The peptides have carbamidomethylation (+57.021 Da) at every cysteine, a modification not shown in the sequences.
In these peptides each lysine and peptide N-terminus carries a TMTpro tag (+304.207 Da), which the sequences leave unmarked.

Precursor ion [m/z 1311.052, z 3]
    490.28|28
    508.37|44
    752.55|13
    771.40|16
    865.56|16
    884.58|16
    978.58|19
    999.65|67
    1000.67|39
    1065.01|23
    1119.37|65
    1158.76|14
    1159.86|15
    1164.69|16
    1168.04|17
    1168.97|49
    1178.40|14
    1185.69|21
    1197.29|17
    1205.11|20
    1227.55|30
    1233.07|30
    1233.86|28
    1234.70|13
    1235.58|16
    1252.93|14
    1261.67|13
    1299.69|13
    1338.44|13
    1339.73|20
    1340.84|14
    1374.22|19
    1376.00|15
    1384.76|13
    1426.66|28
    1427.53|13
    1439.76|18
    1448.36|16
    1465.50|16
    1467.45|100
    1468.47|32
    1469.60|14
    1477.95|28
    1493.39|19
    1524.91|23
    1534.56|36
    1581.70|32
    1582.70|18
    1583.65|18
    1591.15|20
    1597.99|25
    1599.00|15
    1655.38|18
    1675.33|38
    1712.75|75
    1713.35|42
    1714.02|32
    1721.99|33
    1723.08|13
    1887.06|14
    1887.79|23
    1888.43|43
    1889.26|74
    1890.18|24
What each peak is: 508.37 (y2); 752.55 (y4); 865.56 (y5); 978.58 (y6); 1164.69 (y7); 1065.01 (y13(2+)); 1235.58 (y16(2+)); 1374.22 (y18(2+)); 490.28 (b2); 771.40 (b5); 884.58 (b6); 999.65 (b7); 1185.69 (b9); 1168.04 (b16(2+)); 1233.07 (b17(2+)); 1712.75 (b25(2+)); 1000.67 (b7+i)
Putative IDs:
1. GQPAIIDGELYNEVKVEESSWLIEDGK, 99%
Modifications: only the fixed ones; Molecular formula: C158[13C]21H283N35[15N]6O56; Theoretical neutral mass: 3930.1084 Da; Bonds covered: 14 of 26; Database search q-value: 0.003; From protein: Nuclear migration protein nudC (NUDC, Q9Y266); Precursor neutral mass: 3930.134 Da; Order taken from the database: G1-Q2, P3-I5, G8-E9, L10-Y11, N12-V14, K15-V16, E18-S20, E24-D25, G26-K27

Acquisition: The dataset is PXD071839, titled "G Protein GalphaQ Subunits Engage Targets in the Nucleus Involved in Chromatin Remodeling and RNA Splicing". The sample was prepared from Homo sapiens. Biotin labeling (500 µM, 1 h), streptavidin pulldown, on-bead trypsin digestion, TMT10plex labeling, high-pH reversed-phase fractionation into 8 fractions; nano-LC C18 on Orbitrap Fusion with multinotch SPS-MS3; Proteome Discoverer 2.4. Experimental condition: strain: HEK293A; material: cells; extract: streptavidin pulldown of biotinylated proteins; multiplexed conditions: Galphaq(Q209L)-TurboID, Galphaq(wild type)-TurboID, TurboID-CaaX control. The peptides come from proteins digested with trypsin. The mass spectrometer used was Orbitrap Fusion, with CID as the fragmentation method. Fragment m/z values are accurate only to about 0.5.